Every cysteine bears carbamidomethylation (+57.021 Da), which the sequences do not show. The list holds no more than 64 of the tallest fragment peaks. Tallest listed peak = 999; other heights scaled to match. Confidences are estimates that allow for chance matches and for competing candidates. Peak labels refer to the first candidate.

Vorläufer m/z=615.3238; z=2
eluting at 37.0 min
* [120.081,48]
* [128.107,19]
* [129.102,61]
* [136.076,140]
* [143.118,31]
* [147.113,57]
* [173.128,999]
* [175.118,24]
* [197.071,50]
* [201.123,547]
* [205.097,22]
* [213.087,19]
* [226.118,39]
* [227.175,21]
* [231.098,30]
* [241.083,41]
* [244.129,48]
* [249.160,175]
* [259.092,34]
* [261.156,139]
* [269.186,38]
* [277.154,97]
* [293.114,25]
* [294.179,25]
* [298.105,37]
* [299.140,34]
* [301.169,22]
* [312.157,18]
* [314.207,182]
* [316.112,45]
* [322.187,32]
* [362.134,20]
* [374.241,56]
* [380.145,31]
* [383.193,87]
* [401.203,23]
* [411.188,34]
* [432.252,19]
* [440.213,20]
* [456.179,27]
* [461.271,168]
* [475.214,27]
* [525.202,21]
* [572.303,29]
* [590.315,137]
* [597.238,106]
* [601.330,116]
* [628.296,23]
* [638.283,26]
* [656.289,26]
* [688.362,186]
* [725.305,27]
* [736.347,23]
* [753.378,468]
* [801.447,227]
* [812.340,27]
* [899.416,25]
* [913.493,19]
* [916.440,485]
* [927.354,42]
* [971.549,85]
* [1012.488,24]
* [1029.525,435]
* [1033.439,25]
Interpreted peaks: y1-H2O (129.102), Y immonium (136.076), y1 (147.113), a2 (173.128), b2 (201.123), int. IL (227.175), y2-NH3 (244.129), int. LY-CO (249.160), y2 (261.156), int. LY (277.154), int. YE (293.114), b3 (314.207), int. YES-H2O (362.134), y3 (374.241), int. YES (380.145), int. YYE (456.179), y4 (461.271), y5-H2O (572.303), y5 (590.315), y6-NH3 (736.347), y6 (753.378), y7-NH3 (899.416), y7 (916.440), y8 (1029.525)
Proposed sequence: SILYYESLNK - very high
PTMs: none
Elemental formula: C57H88N12O18
Theoretical neutral mass: 1228.6340 Da
Precursor error: -0.7 ppm
Intensity explained: 71%
Backbone bonds with an ion: 8 of 9
Precursor neutral mass: 1228.633 Da
Stretches of unproven order: S1-I2

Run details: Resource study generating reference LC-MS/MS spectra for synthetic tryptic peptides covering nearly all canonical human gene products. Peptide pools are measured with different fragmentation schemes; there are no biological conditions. Sample details: run type: standard. Fragmentation = HCD. The peptides are synthetic standards.